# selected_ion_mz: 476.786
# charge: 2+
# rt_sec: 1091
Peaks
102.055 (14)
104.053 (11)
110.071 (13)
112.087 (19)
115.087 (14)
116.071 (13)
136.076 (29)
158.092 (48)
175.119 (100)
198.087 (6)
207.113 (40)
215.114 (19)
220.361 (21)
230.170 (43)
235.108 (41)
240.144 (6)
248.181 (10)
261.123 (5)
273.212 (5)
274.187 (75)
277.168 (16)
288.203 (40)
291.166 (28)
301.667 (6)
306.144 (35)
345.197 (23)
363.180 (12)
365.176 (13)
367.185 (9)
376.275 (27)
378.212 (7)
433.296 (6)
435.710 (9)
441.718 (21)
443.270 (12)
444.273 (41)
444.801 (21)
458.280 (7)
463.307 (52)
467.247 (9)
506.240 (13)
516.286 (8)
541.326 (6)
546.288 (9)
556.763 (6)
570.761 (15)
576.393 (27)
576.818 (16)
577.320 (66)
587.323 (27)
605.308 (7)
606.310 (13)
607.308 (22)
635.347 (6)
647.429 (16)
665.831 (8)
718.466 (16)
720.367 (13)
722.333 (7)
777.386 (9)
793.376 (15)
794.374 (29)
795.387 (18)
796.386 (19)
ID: AYAALSK[TMT6plex]
Posterior probability: 99%
Alternative assignments: none close
Elemental formula: C41[13C]4H74N9[15N]O12
Matched intensity: 25%
Species: Oceanidesulfovibrio marinus
Precursor neutral mass: 951.557 Da
Fragment assignments: 136.076 Imm-Y, 207.113 a2, 230.170 whole tag, 235.108 b2, 306.144 b3, 376.275 y1, 463.307 y2, 576.393 y3, 647.429 y4, 718.466 y5

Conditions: organism=Oceanidesulfovibrio marinus. Sample details: run type: fraction series; strain: CS1; material: cells. Proteolysis was carried out with trypsin. The fragmentation method was HCD, and the measurements were made on Q Exactive Plus.